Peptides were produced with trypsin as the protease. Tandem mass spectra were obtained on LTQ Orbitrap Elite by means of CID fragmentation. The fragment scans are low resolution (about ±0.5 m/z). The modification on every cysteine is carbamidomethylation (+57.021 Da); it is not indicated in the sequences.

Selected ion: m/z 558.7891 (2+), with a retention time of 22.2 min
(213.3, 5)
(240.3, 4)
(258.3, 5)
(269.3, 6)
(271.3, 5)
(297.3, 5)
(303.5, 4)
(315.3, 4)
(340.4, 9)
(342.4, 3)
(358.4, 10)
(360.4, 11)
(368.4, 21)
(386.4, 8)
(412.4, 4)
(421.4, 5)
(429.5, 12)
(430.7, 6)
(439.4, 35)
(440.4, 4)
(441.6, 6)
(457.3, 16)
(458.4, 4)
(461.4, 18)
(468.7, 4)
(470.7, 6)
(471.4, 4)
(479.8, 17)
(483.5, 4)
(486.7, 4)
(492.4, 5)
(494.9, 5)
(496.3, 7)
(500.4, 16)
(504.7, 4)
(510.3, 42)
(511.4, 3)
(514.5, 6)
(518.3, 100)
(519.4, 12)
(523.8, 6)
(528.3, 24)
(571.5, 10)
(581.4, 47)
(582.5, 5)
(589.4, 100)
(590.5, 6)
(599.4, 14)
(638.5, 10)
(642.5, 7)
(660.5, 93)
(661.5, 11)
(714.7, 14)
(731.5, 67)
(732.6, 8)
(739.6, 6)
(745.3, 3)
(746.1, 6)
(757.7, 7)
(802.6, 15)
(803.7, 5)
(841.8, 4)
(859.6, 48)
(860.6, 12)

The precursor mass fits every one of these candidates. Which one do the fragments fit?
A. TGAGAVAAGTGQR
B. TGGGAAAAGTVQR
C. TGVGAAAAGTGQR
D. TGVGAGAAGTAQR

Choice C (TGVGAAAAGTGQR). How many b and y ions does each candidate match? 12 for A, 3 for B, 18 for C and 11 for D.

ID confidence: confident, 99%
Assignments: 303.5 = y2; 360.4 = y3; 461.4 = y4; 518.3 = y5; 589.4 = y6; 660.5 = y7; 731.5 = y8; 802.6 = y9; 859.6 = y10; 479.8 = y11(2+); 258.3 = b3; 315.3 = b4; 386.4 = b5; 457.3 = b6; 528.3 = b7; 599.4 = b8; 342.4 = y3-H2O; 642.5 = y7-H2O; 240.3 = b3-H2O; 297.3 = b4-H2O; 368.4 = b5-H2O; 439.4 = b6-H2O; 510.3 = b7-H2O; 581.4 = b8-H2O; 638.5 = b9-H2O; 358.4 = a5; 500.4 = y5-H2O or a7; 571.5 = a8 or y6-H2O; 440.4 = b6-H2O M+1; 458.4 = b6 M+1; 511.4 = b7-H2O M+1; 519.4 = y5 M+1; 582.5 = b8-H2O M+1; 590.5 = y6 M+1; 661.5 = y7 M+1; 732.6 = y8 M+1; 803.7 = y9 M+1; 860.6 = y10 M+1